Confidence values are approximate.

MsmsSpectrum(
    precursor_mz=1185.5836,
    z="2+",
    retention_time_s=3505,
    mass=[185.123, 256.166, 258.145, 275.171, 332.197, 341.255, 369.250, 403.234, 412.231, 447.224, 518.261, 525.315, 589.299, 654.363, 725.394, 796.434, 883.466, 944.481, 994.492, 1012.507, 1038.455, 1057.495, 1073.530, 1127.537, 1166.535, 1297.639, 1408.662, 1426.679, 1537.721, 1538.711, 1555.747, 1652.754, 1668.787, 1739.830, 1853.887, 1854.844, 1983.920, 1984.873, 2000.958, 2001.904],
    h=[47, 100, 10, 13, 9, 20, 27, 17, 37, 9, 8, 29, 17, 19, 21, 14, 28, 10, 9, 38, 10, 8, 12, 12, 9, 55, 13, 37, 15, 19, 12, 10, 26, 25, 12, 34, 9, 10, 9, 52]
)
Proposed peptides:
1. AIAIFDANQELGDESAAELHQK (near certain)
Molecular formula: C102H160N28O37; Theoretical neutral mass: 2369.1499 Da; Matched intensity: 81%; Bonds covered: 16 of 21; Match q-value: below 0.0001; Protein: D-arabinitol 2-dehydrogenase (SMACR_06320, A0A8S8ZYX7); Location: 142-163; Organism: Sordaria macrospora; Order taken from the database: A1-A3, N8-Q9, L11-G12, Q21-K22
Fragment matches: 256.166 b3; 258.145 y2-NH3; 275.171 y2; 332.197 AIF internal; 341.255 a4; 369.250 b4; 412.231 y3; 447.224 AIFD internal; 525.315 y4; 654.363 y5; 725.394 y6; 796.434 y7; 883.466 y8; 944.481 b9; 994.492 y9-H2O; 1012.507 y9; 1073.530 b10; 1127.537 y10; 1166.535 y11-H2O; 1297.639 y12; 1408.662 y13-H2O; 1426.679 y13; 1537.721 y14-NH3; 1668.787 y15; 1739.830 y16; 1854.844 y17; 1983.920 y18-H2O; 1984.873 y18-NH3; 2001.904 y18

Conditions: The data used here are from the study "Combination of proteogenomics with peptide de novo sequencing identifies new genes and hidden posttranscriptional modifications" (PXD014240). Organism: Sordaria macrospora. The sample: strain: R19027 (wild type); genotype: wild type; genome: PRJNA391581; material: mycelium; time: 7 days; medium: BMM liquid medium; method: trypsin digestion, pH 8. Protein cleavage by trypsin.